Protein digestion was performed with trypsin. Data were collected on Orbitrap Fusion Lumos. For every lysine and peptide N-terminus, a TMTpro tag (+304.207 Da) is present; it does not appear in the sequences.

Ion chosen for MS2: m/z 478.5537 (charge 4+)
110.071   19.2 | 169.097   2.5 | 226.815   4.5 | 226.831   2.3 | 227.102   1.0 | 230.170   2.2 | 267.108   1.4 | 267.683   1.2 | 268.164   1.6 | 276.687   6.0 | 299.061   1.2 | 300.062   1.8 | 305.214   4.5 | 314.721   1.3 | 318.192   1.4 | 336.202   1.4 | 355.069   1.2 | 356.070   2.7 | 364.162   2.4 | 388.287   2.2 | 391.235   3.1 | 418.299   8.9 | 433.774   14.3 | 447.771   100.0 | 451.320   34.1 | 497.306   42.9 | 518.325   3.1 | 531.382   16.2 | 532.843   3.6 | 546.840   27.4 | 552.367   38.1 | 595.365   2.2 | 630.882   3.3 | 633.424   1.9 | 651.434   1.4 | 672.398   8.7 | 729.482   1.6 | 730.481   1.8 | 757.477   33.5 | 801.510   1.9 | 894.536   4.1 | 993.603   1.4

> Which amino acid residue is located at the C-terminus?
K = lysine.

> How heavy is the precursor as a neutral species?
1910.186 Da, from (m/z − 1.00728) × 4.

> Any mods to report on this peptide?
Nope.

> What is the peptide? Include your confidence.
ILPEHVVPAVTK (0.99)

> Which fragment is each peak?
{"447.771": "b5^2", "497.306": "b6^2", "552.367": "y2", "451.320": "y1", "757.477": "b4", "546.840": "b7^2", "110.071": "Imm-H", "531.382": "b2", "418.299": "b1", "276.687": "y2^2", "305.214": "intact tag", "894.536": "b5", "630.882": "b9^2", "169.097": "int(PA)", "364.162": "int(PEH)", "595.365": "b8^2", "801.510": "y5-H2O", "633.424": "y3-H2O", "729.482": "a4", "268.164": "int(VPA)", "336.202": "int(HVV)", "651.434": "y3", "267.108": "int(EH)", "993.603": "b6", "267.683": "y2-H2O^2", "227.102": "int(PE)"}